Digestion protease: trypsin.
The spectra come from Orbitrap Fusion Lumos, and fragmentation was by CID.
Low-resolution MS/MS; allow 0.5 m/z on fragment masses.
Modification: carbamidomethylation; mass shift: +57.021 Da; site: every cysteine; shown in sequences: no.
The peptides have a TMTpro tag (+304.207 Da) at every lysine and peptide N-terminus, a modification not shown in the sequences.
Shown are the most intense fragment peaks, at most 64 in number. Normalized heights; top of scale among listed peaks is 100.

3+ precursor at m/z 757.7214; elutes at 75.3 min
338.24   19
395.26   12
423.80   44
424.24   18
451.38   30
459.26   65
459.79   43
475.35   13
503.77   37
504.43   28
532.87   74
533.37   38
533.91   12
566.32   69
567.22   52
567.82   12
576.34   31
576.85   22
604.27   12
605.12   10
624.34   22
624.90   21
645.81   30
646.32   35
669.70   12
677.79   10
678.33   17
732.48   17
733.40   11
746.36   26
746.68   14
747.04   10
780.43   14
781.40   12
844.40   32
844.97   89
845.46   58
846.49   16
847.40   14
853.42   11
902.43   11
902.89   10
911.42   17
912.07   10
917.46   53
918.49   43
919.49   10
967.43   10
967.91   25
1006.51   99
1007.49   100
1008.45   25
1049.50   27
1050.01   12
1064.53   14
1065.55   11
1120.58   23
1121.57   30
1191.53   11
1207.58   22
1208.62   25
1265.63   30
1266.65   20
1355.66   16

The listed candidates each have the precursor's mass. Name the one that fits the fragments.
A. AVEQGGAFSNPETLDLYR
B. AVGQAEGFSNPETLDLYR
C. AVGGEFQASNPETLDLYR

Option A: AVEQGGAFSNPETLDLYR. b and y ions matched in the spectrum: 16 for A, 14 for B and 12 for C.

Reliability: very strong
Fragment assignments:
338.24,y2+
451.38,y3+
459.26,b7++
475.35,b2+
503.77,y8++
566.32,y4+
576.34,a3+ or b9++
604.27,b3+ or y10++
624.34,b10-H2O++
678.33,y11++
732.48,b4+
746.36,b12++
780.43,y6+
844.40,b14-H2O++
853.42,b14++
911.42,b15++
917.46,b7+
967.43,b16++
1006.51,y8+
1049.50,b17++
1064.53,b8+
1065.55,b8+ 13C
1120.58,y9+
1207.58,y10+
1265.63,b10+
1266.65,b10+ 13C